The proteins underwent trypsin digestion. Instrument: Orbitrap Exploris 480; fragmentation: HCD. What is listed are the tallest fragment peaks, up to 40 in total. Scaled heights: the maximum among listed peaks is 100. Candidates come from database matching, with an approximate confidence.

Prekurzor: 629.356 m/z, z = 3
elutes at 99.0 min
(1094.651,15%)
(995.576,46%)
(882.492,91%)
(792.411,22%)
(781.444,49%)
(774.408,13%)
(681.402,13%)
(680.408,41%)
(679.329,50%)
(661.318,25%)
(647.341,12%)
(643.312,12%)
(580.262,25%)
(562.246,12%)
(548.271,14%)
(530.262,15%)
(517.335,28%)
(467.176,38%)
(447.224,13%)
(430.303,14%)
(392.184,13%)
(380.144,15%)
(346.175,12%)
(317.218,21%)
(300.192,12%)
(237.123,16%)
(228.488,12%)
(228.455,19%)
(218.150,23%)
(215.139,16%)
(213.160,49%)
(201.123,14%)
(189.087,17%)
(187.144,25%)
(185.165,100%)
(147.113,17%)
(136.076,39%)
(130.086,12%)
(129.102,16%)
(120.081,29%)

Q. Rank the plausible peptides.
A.
1) VLSTYDIVITTYSLVAK, high

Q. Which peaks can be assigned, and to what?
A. 129.102 is y(1)-H2O, 130.086 is y(1)-NH3, 136.076 is immonium Y, 147.113 is y(1), 185.165 is a(2), 187.144 is int(IT-CO), 189.087 is int(ST), 201.123 is y(2)-NH3, 213.160 is b(2), 215.139 is int(IT), 218.150 is y(2), 300.192 is b(3), 317.218 is y(3), 380.144 is int(TYD), 392.184 is int(YDI), 430.303 is y(4), 467.176 is int(STYD), 517.335 is y(5), 661.318 is b(6)-H2O, 679.329 is b(6), 774.408 is b(7)-H2O, 781.444 is y(7), 792.411 is b(7), 882.492 is y(8), 995.576 is y(9), 1094.651 is y(10)